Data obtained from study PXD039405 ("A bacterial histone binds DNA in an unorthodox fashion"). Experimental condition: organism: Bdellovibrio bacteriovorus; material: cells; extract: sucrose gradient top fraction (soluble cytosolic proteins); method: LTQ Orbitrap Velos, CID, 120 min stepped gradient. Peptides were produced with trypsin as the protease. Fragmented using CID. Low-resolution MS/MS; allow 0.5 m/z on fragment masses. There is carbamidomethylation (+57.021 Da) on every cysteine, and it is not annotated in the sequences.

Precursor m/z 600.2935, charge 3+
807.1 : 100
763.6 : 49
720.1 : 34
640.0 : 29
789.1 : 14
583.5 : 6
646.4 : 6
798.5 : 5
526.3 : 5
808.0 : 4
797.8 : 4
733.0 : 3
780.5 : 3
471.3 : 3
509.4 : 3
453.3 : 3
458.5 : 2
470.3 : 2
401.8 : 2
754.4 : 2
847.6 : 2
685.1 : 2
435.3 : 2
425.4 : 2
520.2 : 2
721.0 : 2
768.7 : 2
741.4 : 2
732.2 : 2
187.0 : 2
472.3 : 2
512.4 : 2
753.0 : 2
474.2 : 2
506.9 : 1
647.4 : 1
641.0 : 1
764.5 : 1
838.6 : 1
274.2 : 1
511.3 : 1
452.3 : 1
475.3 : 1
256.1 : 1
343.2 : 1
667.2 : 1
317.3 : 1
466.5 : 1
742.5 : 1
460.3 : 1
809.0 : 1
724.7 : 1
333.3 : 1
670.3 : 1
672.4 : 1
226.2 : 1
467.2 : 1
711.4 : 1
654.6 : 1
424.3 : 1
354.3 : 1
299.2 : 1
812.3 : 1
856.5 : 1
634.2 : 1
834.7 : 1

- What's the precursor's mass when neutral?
  1797.859 Da, where the mass equals 3 times (m/z − 1.00728).

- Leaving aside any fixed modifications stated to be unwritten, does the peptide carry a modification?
  None.

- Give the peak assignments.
  646.4 y6+
401.8 y7++
458.5 y8++
583.5 y10++
640.0 y11++
720.1 y12++
763.6 y13++
807.1 y14++
754.4 y13-H2O++
647.4 y6+ M+1

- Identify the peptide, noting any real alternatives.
  DASSCIYSLRPSESVK [99%]